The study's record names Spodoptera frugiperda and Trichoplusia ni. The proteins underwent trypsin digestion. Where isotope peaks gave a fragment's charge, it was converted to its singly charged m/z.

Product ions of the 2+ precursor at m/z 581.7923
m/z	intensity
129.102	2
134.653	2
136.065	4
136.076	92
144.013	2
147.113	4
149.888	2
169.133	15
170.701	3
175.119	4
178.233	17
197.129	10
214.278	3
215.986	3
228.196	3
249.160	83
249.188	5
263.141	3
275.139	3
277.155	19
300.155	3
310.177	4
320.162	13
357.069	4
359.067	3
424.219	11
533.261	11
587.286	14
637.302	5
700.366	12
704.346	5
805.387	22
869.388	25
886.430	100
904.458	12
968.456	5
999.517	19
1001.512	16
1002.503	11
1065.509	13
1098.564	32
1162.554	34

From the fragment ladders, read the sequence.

The precursor ion at m/z 581.7923 carries charge 2+, so its neutral mass is 1161.570 Da.

In the y series, reading runs from the C-terminus and begins at water plus a proton (19.018):
y1 147.113: +128.095 = K
y2 310.177: +163.064 = Y
y3 424.219: +114.042 = N
y4 587.286: +163.067 = Y
y5 700.366: +113.080 = L/I
y ion 886.430: +186.064 = maybe W, or A + D, or E + G; order not shown
y ion 999.517: +113.087 = L/I
Between the last y ion and the whole peptide (MH+): 163.06 = Y

So far the sequence reads YL<186.064>LYNYK, with masses in place of the unread parts. L stands for leucine or isoleucine, which have the same mass.

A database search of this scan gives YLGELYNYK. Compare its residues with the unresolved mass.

- GE: calculated 186.064, observed 186.064
The whole peptide comes to 1161.571 Da, against 1161.570 measured.

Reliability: firm
Ions assigned:
mz,ion
147.113,y1
310.177,y2
424.219,y3
587.286,y4
700.366,y5
886.430,y7
999.517,y8
277.155,b2
129.102,y1-H2O
249.160,a2
300.155,int(LGE)
136.076,Y immonium